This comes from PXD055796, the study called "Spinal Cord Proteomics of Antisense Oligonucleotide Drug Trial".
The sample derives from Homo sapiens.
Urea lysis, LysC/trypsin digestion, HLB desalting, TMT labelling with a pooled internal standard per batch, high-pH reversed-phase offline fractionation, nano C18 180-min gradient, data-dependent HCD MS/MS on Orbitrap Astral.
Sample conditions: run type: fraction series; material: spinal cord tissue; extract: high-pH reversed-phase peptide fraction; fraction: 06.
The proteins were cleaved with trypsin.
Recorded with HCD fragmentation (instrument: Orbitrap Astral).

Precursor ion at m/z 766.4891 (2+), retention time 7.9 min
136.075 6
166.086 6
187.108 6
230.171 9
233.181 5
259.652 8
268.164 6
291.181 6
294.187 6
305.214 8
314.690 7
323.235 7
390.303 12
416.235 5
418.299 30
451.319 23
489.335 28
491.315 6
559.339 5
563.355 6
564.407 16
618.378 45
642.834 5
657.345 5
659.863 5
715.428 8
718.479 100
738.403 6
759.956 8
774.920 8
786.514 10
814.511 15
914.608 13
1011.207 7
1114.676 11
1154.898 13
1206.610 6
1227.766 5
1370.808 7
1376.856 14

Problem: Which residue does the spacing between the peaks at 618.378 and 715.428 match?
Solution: The match is proline (P): gap 97.050, residue mass 97.053.

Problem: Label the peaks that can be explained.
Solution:
m/z 451.319: y1+
m/z 564.407: y2+
m/z 718.479: y4+
m/z 914.608: y6+
m/z 1114.676: y8+
m/z 418.299: b1+
m/z 489.335: b2+
m/z 618.378: b3+
m/z 715.428: b4+
m/z 814.511: b5+
m/z 390.303: a1+
m/z 268.164: internal PGI
m/z 305.214: intact tag

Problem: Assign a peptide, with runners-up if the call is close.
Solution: {"[TMTpro]-LAEPVPGIK[TMTpro]": "99%"}